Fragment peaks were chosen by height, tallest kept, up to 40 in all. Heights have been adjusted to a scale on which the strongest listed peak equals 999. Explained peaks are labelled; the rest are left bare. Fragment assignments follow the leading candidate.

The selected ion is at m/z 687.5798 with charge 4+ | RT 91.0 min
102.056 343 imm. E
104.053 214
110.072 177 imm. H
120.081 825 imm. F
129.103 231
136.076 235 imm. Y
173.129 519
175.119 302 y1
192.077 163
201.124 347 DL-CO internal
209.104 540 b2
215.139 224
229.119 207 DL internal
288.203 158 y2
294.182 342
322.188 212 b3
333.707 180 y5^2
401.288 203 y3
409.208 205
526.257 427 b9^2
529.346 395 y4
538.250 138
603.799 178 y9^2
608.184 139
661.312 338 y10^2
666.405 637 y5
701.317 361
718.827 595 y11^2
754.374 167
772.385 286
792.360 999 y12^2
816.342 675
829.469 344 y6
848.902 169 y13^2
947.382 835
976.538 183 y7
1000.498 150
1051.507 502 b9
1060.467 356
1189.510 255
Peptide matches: {"AHLKDLDEEIFDDDDFYHQLLR": "99%"}
Modified residues: none
Molecular formula: C123H179N31O41
Precursor mass error: +1.0 ppm
Share of listed intensity explained: 62%
Protein: Protein AATF (AATF, Q9NY61)
Species: Homo sapiens
Precursor neutral mass: 2746.290 Da
Order not shown by the fragments: A1-H2, K4-E9

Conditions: The origin of the sample is Homo sapiens. MS2 fragmentation method: HCD.